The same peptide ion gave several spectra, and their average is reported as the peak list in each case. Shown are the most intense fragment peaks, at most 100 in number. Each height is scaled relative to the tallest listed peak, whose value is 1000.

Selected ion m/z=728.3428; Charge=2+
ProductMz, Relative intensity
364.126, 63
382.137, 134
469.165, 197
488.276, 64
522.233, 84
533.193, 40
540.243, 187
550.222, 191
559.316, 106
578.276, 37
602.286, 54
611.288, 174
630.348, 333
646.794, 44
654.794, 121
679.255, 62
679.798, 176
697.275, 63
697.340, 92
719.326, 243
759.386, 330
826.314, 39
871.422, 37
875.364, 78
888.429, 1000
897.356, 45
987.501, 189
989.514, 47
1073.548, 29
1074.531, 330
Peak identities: {"488.276": "y4+", "559.316": "y5+", "630.348": "y6+", "759.386": "y7+", "888.429": "y8+", "987.501": "y9+", "1074.531": "y10+", "611.288": "y11++", "654.794": "y12++", "382.137": "b3+", "469.165": "b4+", "697.275": "b6+", "826.314": "b7+", "897.356": "b8+", "602.286": "y11-H2O++", "364.126": "b3-H2O+", "550.222": "b5-H2O+", "679.255": "b6-H2O+", "719.326": "p-H2O++"}
Candidate sequences:
1) FSM(ox)SVEEAAELAR, near certain
Mods: oxidation on M3
Theoretical neutral mass: 1454.6711 Da
Explained intensity: 81%
Residues the ladder does not order: E10-R13

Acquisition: The sample derives from Zea mays. MS/MS fragmentation: CID.